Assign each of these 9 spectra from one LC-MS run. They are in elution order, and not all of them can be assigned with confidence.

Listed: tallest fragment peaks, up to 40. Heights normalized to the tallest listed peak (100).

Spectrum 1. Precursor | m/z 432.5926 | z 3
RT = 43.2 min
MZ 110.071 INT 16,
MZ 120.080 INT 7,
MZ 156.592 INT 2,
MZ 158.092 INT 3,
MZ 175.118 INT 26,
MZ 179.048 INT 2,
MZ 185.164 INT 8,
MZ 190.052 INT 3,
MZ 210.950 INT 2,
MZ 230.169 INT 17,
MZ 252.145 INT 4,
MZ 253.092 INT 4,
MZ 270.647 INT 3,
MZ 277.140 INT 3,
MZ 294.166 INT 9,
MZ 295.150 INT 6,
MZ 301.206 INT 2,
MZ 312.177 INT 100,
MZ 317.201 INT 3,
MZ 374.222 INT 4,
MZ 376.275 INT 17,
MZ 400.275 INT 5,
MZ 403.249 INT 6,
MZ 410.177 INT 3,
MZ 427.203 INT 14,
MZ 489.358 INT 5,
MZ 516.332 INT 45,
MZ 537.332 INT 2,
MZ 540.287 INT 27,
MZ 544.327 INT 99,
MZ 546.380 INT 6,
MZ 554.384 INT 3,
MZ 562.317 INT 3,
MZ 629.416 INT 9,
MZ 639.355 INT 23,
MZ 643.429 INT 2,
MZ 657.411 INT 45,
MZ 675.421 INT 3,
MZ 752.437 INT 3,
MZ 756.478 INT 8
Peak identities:
ion	m/z
y1	175.118
y2	312.177
y2++	156.592
y3	427.203
y4	540.287
y4++	270.647
y5	639.355
y6	752.437
b1	317.201
b2	374.222
b4	544.327
b5	657.411
b6	756.478
y1-NH3	158.092
y2-H2O	294.166
y2-NH3	295.150
y3-NH3	410.177
a3	403.249
a4	516.332
a5	629.416
internal DH	253.092
imm H	110.071
intact tag	230.169
Hits:
1. [TMT6plex]-SGGLLVIDHR	very strong, 99%
Cleavages seen: 8 of 9
Protein match: Glycine N-methyltransferase (GNMT, A0ABI8AG15)
Protein positions: 182-191
Protein's organism: Felis catus

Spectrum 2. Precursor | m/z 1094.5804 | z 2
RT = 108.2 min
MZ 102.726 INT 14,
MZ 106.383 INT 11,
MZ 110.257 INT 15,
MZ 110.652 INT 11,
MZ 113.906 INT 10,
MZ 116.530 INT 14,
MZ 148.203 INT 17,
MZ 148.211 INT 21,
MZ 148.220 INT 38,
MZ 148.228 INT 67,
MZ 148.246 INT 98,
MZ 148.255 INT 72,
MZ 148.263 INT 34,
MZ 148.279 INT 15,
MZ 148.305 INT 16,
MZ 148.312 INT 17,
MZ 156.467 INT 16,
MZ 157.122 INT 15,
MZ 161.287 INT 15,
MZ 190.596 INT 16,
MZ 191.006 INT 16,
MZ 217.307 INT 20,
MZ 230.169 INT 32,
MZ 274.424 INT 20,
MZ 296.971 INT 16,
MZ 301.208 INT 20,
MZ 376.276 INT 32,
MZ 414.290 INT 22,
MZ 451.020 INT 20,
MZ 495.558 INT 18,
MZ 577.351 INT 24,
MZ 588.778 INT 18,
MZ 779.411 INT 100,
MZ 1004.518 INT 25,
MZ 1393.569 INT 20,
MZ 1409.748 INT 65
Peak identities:
ion	m/z
y1	376.276
y11	1409.748
b1	301.208
b2	414.290
b3	577.351
b5	779.411
b7	1004.518
intact tag	230.169
Hits:
1. [TMT6plex]-ALYSDPQSSETSAFVK[TMT6plex]	strong, 90%
Cleavages seen: 6 of 15
Protein match: Carboxypeptidase (SCPEP1, A0ABI7ZWC6)
Protein positions: 398-413
Protein's organism: Felis catus

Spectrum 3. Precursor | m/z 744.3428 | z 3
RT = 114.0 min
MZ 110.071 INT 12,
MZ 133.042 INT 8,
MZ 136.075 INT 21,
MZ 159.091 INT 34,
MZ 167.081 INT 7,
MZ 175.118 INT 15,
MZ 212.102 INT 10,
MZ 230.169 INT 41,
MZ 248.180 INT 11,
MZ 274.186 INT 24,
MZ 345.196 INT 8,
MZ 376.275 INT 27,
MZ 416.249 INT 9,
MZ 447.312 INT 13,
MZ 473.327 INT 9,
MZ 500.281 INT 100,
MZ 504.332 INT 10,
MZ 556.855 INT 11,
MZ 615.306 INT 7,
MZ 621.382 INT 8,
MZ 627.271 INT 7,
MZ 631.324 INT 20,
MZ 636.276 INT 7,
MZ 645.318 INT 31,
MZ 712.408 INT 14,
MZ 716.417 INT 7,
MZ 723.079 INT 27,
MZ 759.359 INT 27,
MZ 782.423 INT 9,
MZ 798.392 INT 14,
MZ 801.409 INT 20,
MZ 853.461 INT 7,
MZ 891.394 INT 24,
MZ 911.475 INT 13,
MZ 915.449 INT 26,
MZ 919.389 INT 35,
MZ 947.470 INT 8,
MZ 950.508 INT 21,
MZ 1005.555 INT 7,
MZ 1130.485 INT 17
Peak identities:
ion	m/z
y1	175.118
y2	274.186
y4	500.281
y5	615.306
y7	801.409
y8	915.449
b1	416.249
b3	645.318
b4	759.359
b5	919.389
b7	1130.485
a5	891.394
internal PN	212.102
imm C(cam)	133.042
imm W	159.091
intact tag	230.169
Hits:
1. [TMT6plex]-WNDNC[Carbamidomethyl]PNWNSVDPEVR	very strong, 99%
Cleavages seen: 11 of 15
Protein match: Calpain-2 catalytic subunit (CAPN2, A0ABI7WJN4)
Protein positions: 297-312
Protein's organism: Felis catus

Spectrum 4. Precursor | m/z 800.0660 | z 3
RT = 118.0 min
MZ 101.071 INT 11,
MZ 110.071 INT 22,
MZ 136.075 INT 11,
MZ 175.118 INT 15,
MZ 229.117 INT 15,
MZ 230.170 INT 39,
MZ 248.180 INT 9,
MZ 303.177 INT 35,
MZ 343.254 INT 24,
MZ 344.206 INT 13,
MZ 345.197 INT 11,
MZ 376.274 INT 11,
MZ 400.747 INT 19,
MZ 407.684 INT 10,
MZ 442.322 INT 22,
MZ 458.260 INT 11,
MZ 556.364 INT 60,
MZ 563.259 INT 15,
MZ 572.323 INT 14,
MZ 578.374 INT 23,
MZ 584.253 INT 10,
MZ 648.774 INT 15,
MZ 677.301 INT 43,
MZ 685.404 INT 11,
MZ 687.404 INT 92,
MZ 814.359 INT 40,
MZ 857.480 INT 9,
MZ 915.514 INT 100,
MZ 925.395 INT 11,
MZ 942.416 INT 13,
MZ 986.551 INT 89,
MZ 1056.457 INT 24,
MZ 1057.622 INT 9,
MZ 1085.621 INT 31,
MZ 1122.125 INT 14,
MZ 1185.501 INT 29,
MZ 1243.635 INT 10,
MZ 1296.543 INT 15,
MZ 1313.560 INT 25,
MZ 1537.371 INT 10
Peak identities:
ion	m/z
y1	175.118
y2	303.177
y4	563.259
y5	677.301
y6	814.359
y6++	407.684
y7	942.416
y8	1056.457
y9	1185.501
y10	1313.560
b1	343.254
b2	442.322
b3	556.364
b4	687.404
b6	915.514
b7	986.551
b8	1085.621
y7-NH3	925.395
y9-H2O++	584.253
y10-NH3	1296.543
y10-NH3++	648.774
a8	1057.622
internal LD	229.117
imm Q	101.071
imm H	110.071
intact tag	230.170
Hits:
1. [TMT6plex]-LVNMLDAVQENQHNMEQR	very strong, 99%
Cleavages seen: 15 of 17
Protein match: Caveolae associated protein 2 (CAVIN2, A0ABI7XUL2)
Protein positions: 65-82
Protein's organism: Felis catus

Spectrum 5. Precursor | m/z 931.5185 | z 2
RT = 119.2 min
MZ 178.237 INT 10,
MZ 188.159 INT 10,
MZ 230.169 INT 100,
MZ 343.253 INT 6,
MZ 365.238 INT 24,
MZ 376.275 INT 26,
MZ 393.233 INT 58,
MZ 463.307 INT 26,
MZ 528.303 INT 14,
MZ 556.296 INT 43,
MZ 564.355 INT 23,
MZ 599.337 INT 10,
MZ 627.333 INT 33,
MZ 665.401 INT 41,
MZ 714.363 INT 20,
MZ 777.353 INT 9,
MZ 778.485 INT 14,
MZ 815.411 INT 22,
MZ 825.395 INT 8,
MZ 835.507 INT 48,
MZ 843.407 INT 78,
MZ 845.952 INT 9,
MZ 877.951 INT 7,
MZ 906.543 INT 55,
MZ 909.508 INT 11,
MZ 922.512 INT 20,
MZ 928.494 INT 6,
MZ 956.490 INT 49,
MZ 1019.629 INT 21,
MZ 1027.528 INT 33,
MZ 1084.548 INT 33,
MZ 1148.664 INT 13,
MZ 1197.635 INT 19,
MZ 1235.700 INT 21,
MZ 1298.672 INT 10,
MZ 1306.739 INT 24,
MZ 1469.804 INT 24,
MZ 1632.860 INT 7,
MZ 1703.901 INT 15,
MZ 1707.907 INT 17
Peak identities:
ion	m/z
y1	376.275
y2	463.307
y3	564.355
y4	665.401
y5	778.485
y6	835.507
y7	906.543
y8	1019.629
y9	1148.664
y10	1235.700
y11	1306.739
y12	1469.804
b1	393.233
b2	556.296
b3	627.333
b4	714.363
b5	843.407
b6	956.490
b7	1027.528
b8	1084.548
b9	1197.635
b10	1298.672
b5-H2O	825.395
a1	365.238
a2	528.303
a3	599.337
a5	815.411
a6	928.494
prec-H2O++	922.512
intact tag	230.169
Hits:
1. [TMT6plex]-YYASEIAGLTTSK[TMT6plex]	very strong, 99%
Cleavages seen: 12 of 12
Protein match: Short/branched chain specific acyl-CoA dehydrogenase, mitochondrial (ACADSB, A0ABI7X857)
Protein positions: 408-420
Protein's organism: Felis catus

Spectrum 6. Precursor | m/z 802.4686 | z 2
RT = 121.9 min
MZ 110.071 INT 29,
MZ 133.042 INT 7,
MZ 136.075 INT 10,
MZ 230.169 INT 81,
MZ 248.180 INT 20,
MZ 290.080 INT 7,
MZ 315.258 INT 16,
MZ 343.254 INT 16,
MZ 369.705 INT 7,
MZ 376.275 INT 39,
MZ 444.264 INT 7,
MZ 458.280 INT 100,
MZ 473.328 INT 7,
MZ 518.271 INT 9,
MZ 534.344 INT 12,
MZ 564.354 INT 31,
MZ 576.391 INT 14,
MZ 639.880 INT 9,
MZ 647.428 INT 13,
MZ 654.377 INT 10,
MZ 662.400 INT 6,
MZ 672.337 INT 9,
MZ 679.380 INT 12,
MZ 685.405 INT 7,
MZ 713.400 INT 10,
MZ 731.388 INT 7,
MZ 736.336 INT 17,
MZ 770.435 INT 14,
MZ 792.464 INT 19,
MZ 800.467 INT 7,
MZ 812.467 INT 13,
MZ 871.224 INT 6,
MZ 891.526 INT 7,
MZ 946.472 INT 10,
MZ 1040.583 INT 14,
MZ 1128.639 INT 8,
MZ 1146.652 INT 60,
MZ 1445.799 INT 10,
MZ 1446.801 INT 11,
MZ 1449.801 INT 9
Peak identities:
ion	m/z
y1	376.275
y3	564.354
y4	679.380
y5	792.464
y6	891.526
y9	1146.652
b1	343.254
b2	458.280
b5	713.400
b6	812.467
b8	1040.583
y9-H2O	1128.639
a1	315.258
a5	685.405
intact tag	230.169
Hits:
1. [TMT6plex]-LDPSAVLDTSK[TMT6plex]	very strong, 99%
Cleavages seen: 7 of 10
Protein match: PROP1-like PPR domain-containing protein (LRPPRC, A0ABI7XU63)
Protein positions: 750-760
Protein's organism: Felis catus

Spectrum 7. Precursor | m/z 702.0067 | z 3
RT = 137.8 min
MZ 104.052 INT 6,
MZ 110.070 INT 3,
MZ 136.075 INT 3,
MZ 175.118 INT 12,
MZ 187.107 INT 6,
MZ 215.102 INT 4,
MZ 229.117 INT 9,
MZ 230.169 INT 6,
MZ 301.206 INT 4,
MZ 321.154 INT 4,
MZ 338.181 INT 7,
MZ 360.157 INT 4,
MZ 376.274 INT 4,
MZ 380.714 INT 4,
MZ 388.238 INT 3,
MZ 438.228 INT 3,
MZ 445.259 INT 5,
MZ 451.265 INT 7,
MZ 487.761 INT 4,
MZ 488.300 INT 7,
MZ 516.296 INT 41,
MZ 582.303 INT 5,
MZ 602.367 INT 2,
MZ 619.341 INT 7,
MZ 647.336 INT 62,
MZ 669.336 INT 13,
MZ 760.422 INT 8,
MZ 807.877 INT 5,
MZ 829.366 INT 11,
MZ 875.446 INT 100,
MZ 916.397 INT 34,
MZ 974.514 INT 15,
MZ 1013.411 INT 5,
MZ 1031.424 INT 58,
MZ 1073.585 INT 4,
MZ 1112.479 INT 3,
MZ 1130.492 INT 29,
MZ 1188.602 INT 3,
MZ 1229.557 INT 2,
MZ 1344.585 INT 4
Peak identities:
ion	m/z
y1	175.118
y2	338.181
y3	451.265
y4	582.303
y5	669.336
y6	829.366
y7	916.397
y8	1031.424
y9	1130.492
y10	1229.557
y11	1344.585
b1	301.206
b2	388.238
b3	445.259
b4	516.296
b5	647.336
b6	760.422
b7	875.446
b8	974.514
b9	1073.585
b10	1188.602
y2-NH3	321.154
y8-H2O	1013.411
y9-H2O	1112.479
a4	488.300
a5	619.341
internal DV-CO	187.107
internal DV	215.102
internal LD	229.117
internal MLD	360.157
imm M	104.052
imm Y	136.075
intact tag	230.169
Hits:
1. [TMT6plex]-ASGAMLDVVDSC[Carbamidomethyl]SMLYR	very strong, 99%
Cleavages seen: 16 of 16
Protein match: Tetratricopeptide repeat protein 38 (TTC38, A0ABI8A2Z4)
Protein positions: 259-275
Protein's organism: Felis catus

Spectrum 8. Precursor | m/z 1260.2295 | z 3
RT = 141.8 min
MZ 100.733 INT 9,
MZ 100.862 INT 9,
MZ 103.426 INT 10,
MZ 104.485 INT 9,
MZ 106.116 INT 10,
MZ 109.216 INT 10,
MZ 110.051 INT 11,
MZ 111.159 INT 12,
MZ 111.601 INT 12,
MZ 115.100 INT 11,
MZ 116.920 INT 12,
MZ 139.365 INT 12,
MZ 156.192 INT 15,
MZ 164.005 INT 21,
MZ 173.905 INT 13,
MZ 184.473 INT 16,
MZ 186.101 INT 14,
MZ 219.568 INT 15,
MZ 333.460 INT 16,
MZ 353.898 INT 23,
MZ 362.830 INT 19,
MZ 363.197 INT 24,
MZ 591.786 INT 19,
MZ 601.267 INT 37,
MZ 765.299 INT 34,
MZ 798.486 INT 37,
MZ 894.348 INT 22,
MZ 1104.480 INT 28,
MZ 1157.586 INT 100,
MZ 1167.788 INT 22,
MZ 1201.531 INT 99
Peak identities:
ion	m/z
y3	363.197
y7	765.299
y8	894.348
y10	1104.480
y11	1201.531
y11++	601.267
b6	798.486
b9	1157.586
Hits:
1. [TMT6plex]-LGLGIDEDDPTADDSSAAVTEEM[Oxidation]PPLEGDDDTSR	weak, 60%
2. none of these	weak, 40%

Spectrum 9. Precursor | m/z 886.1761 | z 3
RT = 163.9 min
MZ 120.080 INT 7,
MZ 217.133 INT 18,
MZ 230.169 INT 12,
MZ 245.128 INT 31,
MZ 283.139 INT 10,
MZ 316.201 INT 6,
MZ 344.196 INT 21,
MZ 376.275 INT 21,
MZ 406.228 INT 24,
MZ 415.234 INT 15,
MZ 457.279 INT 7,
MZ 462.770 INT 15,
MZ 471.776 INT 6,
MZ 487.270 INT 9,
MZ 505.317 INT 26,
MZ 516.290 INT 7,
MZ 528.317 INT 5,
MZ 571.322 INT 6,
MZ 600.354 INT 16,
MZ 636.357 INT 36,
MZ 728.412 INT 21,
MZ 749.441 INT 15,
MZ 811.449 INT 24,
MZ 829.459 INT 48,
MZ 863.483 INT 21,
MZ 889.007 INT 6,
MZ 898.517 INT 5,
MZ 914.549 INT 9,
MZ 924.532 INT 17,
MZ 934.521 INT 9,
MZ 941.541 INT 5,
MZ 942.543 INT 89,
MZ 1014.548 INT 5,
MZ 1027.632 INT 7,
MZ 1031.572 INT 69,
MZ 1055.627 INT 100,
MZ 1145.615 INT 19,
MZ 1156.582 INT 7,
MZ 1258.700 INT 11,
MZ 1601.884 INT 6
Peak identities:
ion	m/z
y1	376.275
y2	505.317
y3	636.357
y4	749.441
y5	863.483
y6	934.521
y7	1031.572
y7++	516.290
y8	1145.615
y9	1258.700
y12	1601.884
b2	487.270
b3	600.354
b4	728.412
b5	829.459
b6	942.543
b7	1055.627
y7-NH3	1014.548
b5-H2O	811.449
b6-H2O	924.532
a6	914.549
a7	1027.632
internal PF-CO	217.133
internal PF	245.128
internal NPA	283.139
internal PFV	344.196
internal IPFV	457.279
internal PFVLN	571.322
imm F	120.080
intact tag	230.169
Hits:
1. [TMT6plex]-EQLQTLIPFVLNPANLMEK[TMT6plex]	very strong, 99%
Cleavages seen: 15 of 18
Protein match: GB1/RHD3-type G domain-containing protein (ATL3, A0ABI8AGF4)
Protein positions: 273-291
Protein's organism: Felis catus

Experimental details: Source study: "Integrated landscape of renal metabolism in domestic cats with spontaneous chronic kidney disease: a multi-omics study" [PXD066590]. Taxon: Felis catus. Sample details: material: kidney cortex. Cleavage enzyme: trypsin. Instrument = Orbitrap Fusion Lumos.